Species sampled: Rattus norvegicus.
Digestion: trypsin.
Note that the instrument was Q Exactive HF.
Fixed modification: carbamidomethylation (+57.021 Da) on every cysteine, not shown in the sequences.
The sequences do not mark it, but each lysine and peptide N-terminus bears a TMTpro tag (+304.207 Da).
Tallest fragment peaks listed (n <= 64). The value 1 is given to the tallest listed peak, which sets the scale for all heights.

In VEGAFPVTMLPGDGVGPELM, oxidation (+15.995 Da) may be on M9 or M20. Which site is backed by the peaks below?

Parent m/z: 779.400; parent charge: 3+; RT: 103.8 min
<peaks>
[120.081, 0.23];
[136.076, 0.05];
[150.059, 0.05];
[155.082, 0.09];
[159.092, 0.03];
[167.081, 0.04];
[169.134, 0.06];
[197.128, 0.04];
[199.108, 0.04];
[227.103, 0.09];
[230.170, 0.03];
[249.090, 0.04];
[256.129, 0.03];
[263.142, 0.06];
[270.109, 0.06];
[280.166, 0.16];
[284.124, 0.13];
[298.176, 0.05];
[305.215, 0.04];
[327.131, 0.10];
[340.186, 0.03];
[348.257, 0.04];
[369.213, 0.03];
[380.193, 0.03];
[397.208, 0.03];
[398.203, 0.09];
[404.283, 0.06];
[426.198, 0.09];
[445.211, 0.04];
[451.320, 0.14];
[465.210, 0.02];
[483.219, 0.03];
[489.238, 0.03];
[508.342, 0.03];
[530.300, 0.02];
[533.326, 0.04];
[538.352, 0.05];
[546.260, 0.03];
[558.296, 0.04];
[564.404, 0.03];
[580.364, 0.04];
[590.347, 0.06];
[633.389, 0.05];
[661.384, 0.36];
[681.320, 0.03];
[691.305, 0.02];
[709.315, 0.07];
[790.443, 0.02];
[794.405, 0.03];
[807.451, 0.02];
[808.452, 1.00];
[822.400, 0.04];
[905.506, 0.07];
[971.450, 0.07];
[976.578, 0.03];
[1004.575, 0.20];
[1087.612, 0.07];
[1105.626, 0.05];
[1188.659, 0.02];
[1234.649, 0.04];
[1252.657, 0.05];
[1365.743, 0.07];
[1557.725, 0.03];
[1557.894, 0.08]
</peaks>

Putting the modification on M9 matches y2 at 263.142, y10 at 971.450 and b10 at 1365.743; putting it on M20 does not. The position is M9, as in VEGAFPVTM(+15.99)LPGDGVGPELM.

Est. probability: 99%
Peak identities: imm(F) 120.081; y1 150.059; PG internal 155.082; PV-CO internal 169.134; PV internal 197.128; PE-CO internal 199.108; PE internal 227.103; TM(+15.99) internal 249.090; y2 263.142; PGD internal 270.109; PVT-H2O internal 280.166; GPE internal 284.124; PVT internal 298.176; intact tag 305.215; PGDG internal 327.131; PEL internal 340.186; GPEL internal 397.208; b1 404.283; PGDGV internal 426.198; PVTM(+15.99) internal 445.211; PGDGVG internal 483.219; y4 489.238; b2 533.326; y5 546.260; PVTM(+15.99)L internal 558.296; b3 590.347; a4 633.389; b4 661.384; b5-H2O 790.443; b5 808.452; b6 905.506; y10 971.450; a7 976.578; b7 1004.575; b8-H2O 1087.612; b8 1105.626; b9-CH4SO 1188.659; b9-H2O 1234.649; b9 1252.657; b10 1365.743